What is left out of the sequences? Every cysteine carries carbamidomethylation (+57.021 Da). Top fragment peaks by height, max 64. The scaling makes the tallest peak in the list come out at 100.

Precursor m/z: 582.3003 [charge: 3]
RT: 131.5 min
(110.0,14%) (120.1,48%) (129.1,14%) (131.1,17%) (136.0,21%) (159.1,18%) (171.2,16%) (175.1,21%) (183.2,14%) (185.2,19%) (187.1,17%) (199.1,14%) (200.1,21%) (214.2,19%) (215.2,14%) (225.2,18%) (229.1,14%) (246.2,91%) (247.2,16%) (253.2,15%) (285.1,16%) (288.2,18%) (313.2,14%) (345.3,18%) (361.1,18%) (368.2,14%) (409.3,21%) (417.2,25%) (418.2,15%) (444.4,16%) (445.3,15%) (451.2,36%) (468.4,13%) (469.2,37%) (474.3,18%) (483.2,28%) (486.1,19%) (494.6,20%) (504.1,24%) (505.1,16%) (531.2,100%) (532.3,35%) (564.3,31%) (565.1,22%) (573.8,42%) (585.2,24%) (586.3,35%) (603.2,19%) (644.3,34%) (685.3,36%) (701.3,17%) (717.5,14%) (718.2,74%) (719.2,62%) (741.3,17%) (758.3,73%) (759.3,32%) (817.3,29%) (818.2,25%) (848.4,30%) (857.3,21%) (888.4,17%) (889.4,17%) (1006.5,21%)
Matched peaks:
y1 +R	175.1
y2 +A	246.2
y3 +D	361.1
y4 +I	474.3
y5 +G	531.2
y6 +L	644.3
y7 +N	758.3
y8 +V	857.3
b2 +[+26.0157]-FN	288.2
b3 +E	417.2
b4 +S	504.1
b5 +V	603.2
b6 +D	718.2
b7 +V	817.3
b8 +A	888.4
y2-NH3	229.1
b4-H2O	486.1
b5-H2O	585.2
b6-NH3	701.3
immonium F	120.1
y5 isotope	532.3
y7 isotope	759.3
Peptide: [+26.0157]-FNESVDVAVNLGIDAR
Assignment confidence: good
Modifications: an acetaldehyde adduct on the N-terminus; Order not shown by the fragments: F1-N2

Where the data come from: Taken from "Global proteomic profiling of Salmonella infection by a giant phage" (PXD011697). The biological source of the sample is Salmonella phage SPN3US. The sample: material: cells; medium: M9CA medium with glucose. The proteins had been digested by trypsin. Instrument of acquisition: Orbitrap Fusion Lumos. Fragment masses are of low resolution, good to about 0.5 m/z.